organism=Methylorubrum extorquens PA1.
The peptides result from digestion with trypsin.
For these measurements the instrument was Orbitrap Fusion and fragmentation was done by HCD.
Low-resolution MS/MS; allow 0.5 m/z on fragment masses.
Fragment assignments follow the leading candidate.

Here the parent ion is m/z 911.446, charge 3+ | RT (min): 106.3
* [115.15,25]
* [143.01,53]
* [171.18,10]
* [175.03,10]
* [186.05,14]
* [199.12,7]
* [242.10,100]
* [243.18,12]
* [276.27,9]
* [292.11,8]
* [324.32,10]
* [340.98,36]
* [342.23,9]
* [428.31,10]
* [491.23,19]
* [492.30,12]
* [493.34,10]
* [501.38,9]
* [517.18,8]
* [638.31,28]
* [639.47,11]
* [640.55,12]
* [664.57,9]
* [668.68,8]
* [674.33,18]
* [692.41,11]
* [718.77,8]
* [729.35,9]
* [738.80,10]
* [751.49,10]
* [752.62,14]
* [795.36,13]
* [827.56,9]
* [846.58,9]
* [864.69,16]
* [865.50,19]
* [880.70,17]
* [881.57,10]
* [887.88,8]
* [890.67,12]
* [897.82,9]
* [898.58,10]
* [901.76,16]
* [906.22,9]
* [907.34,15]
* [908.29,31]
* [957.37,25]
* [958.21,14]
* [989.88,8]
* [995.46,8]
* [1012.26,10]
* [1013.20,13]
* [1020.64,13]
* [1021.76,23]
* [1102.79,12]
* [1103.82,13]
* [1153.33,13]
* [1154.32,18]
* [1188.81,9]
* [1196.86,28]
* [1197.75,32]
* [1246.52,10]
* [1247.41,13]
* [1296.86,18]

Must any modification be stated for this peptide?
Yes. Mods: carbamylation on the N-terminus.

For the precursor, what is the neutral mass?
2731.316 Da, the result of (m/z minus 1.00728) times 3.

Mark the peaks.
175.03 = y1 +R, 276.27 = y2 +T, 491.23 = y4 +SQ, 638.31 = y5 +F, 751.49 = y6 +L, 995.46 = y8 +DE, 1197.75 = y10 +AM, 957.37 = y18++, 1102.79 = y20++ +YQ, 1153.33 = y21++ +T, 1196.86 = y22++ +S, 1246.52 = y23++ +V, 143.01 = b1 +(carb)-V, 242.10 = b2 +V, 340.98 = b3 +V, 428.31 = b4 +S, 692.41 = b6 +TY, 907.34 = b8 +QS, 674.33 = b6-H2O, 115.15 = a1, 639.47 = y5 13C

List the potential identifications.
(carb)-VVVSTYQSVSGAGKEAMDELFSQTR
ID confidence: good